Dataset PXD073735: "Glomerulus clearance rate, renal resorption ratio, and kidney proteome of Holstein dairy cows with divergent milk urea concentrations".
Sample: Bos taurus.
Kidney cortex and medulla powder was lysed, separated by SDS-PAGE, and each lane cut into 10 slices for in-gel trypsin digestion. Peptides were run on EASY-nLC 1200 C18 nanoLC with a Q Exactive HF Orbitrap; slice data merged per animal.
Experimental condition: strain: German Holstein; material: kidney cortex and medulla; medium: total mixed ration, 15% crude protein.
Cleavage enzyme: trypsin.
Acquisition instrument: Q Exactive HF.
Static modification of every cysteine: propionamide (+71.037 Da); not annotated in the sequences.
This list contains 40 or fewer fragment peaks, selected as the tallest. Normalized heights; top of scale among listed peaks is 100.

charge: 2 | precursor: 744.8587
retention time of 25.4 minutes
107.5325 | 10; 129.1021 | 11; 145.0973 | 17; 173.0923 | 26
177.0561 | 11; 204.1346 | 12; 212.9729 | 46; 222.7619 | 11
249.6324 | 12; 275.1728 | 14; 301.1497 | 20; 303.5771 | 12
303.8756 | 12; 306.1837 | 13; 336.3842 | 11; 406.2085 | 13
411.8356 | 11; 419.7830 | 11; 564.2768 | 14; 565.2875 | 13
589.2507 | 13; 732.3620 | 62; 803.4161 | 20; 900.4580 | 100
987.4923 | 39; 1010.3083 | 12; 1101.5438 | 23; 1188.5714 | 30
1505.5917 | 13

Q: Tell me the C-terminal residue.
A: The residue is lysine (K).

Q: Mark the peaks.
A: y10 = 900.4580; y8 = 732.3620; y11 = 987.4923; y13 = 1188.5714; b2 = 173.0923; y12 = 1101.5438; y9 = 803.4161; b3 = 301.1497; a2 = 145.0973; y3 = 275.1728; y6 = 564.2768; y4 = 406.2085; b6 = 589.2507; y2 = 204.1346; y1-H2O = 129.1021

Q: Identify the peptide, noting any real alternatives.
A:
  TAQSNSPAPASAMAGK: 99%